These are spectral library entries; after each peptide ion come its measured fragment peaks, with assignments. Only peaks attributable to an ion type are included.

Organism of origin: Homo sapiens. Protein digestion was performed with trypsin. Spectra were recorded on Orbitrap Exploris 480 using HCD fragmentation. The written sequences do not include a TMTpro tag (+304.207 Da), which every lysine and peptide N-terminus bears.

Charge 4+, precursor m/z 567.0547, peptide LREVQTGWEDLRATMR
112.087 , 847 <imm(R-NH3)>
158.093 , 800 <y1-NH3+>
159.092 , 2842 <imm(W)>
175.119 , 3230 <y1+>
216.113 , 361 <internal GW-CO>
244.109 , 302 <internal GW>
289.133 , 268 <y2-NH3+>
305.215 , 1591 <cleaved tag>
309.163 , 302 <y5-NH3++>
317.676 , 259 <y5++>
365.705 , 297 <y6-NH3++>
374.219 , 10000 <y6++>
407.208 , 423 <y3+>
418.298 , 822 <b1+>
431.731 , 502 <y7++>
442.277 , 317 <internal LRAT>
478.244 , 2123 <y4+>
544.823 , 610 <b7++>
545.324 , 722 <b7++ M+1>
557.372 , 451 <b2-NH3+>
617.318 , 936 <y5-NH3+>
617.803 , 451 <y10++>
637.860 , 278 <b8++>
668.325 , 527 <y11++>
686.416 , 834 <b3-NH3+>
723.848 , 339 <y12-NH3++>
730.403 , 530 <y6-NH3+>
732.357 , 411 <y12++>
759.897 , 1274 <b10++>
781.890 , 301 <y13++>
785.484 , 374 <b4-NH3+>
845.427 , 395 <y7-NH3+>
846.417 , 480 <y14++>
915.950 , 341 <y15-NH3++>
974.474 , 652 <y8-NH3+>
Confidence: near certain

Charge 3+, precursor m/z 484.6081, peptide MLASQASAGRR
112.087 , 2421 <imm(R-NH3)>
158.093 , 1909 <y1-NH3+>
175.119 , 10000 <y1+>
216.098 , 797 <internal SAG>
305.215 , 2045 <cleaved tag>
371.214 , 726 <y3-NH3+>
408.260 , 1437 <a1+>
436.254 , 5052 <b1+>
442.253 , 735 <y4-NH3+>
443.237 , 729 <y9-H2O++>
529.283 , 2524 <y5-NH3+>
546.312 , 1086 <y5+>
549.338 , 3829 <b2+>
600.321 , 1965 <y6-NH3+>
617.347 , 1990 <y6+>
620.375 , 2937 <b3+>
689.396 , 927 <b4-H2O+>
707.408 , 764 <b4+>
728.379 , 776 <y7-NH3+>
815.411 , 2110 <y8-NH3+>
886.449 , 1608 <y9-NH3+>
903.479 , 1054 <y9+>
999.536 , 1234 <y10-NH3+>
Confidence: near certain

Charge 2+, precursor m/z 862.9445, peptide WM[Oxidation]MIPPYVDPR
112.087 , 430 <imm(R-NH3)>
136.076 , 881 <imm(Y)>
158.093 , 403 <y1-NH3+>
175.119 , 3022 <y1+>
254.161 , 358 <y2-H2O+>
255.145 , 880 <y2-NH3+>
272.172 , 10000 <y2+>
305.215 , 1555 <cleaved tag>
358.177 , 171 <internal PPY>
457.245 , 181 <internal PPYV>
463.300 , 565 <a1+>
475.218 , 238 <internal PYVD>
491.294 , 663 <b1+>
572.271 , 934 <internal PPYVD>
574.330 , 532 <b2-CH4SO+>
638.329 , 581 <b2+>
705.371 , 1103 <b3-CH4SO+>
741.376 , 220 <a3+>
769.369 , 845 <b3+>
818.456 , 566 <b4-CH4SO+>
826.411 , 213 <y7-NH3+>
843.436 , 324 <y7+>
882.454 , 166 <b4+>
Confidence: very likely

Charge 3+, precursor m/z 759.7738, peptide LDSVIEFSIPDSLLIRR
112.087 , 712 <imm(R-NH3)>
120.081 , 10000 <imm(F)>
158.093 , 624 <y1-NH3+>
175.119 , 5439 <y1+>
213.087 , 844 <internal PD>
215.139 , 1116 <internal IE-CO>
235.108 , 702 <internal FS>
243.134 , 1598 <internal IE>
300.119 , 889 <internal PDS>
305.214 , 2460 <cleaved tag>
379.255 , 3110 <y6++>
390.305 , 894 <a1+>
418.299 , 1532 <b1+>
485.296 , 1875 <y8++>
526.287 , 781 <internal PDSLL>
533.326 , 2003 <b2+>
540.360 , 757 <y4-NH3+>
602.349 , 944 <b3-H2O+>
620.357 , 4160 <b3+>
691.432 , 1353 <a4+>
701.416 , 1310 <b4-H2O+>
719.426 , 7959 <b4+>
740.477 , 1090 <y6-NH3+>
757.506 , 1584 <y6+>
832.510 , 3052 <b5+>
873.001 , 658 <y15++>
873.502 , 1068 <y15++ M+1>
951.573 , 904 <y8-H2O+>
952.559 , 2317 <y8-NH3+>
961.552 , 2502 <b6+>
969.584 , 2656 <y8+>
1108.621 , 655 <b7+>
1152.675 , 820 <y10-NH3+>
1177.649 , 930 <b8-H2O+>
1299.751 , 923 <y11-NH3+>
1428.784 , 943 <y12-NH3+>
Confidence: near certain

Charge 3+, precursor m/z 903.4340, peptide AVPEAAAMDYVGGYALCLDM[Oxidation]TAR
136.076 , 5386 <imm(Y)>
158.093 , 570 <y1-NH3+>
175.119 , 2739 <y1+>
278.114 , 546 <internal GGY>
298.140 , 1506 <internal PEA>
305.215 , 1567 <cleaved tag>
318.112 , 1239 <internal AMD>
376.252 , 3096 <b1+>
430.241 , 2791 <y4-CH4SO+>
447.326 , 739 <a2+>
475.320 , 10000 <b2+>
494.238 , 566 <y4+>
545.269 , 661 <y5-CH4SO+>
701.415 , 6045 <b4+>
761.362 , 1508 <y7-CH4SO+>
772.452 , 4490 <b5+>
825.357 , 564 <y7+>
843.490 , 2590 <b6+>
874.446 , 1002 <y8-CH4SO+>
914.526 , 2106 <b7+>
945.484 , 1691 <y9-CH4SO+>
1009.478 , 560 <y9+>
1108.548 , 996 <y10-CH4SO+>
1160.597 , 1603 <b9+>
1165.570 , 1431 <y11-CH4SO+>
1222.588 , 4846 <y12-CH4SO+>
1286.590 , 955 <y12+>
1321.657 , 1129 <y13-CH4SO+>
Confidence: near certain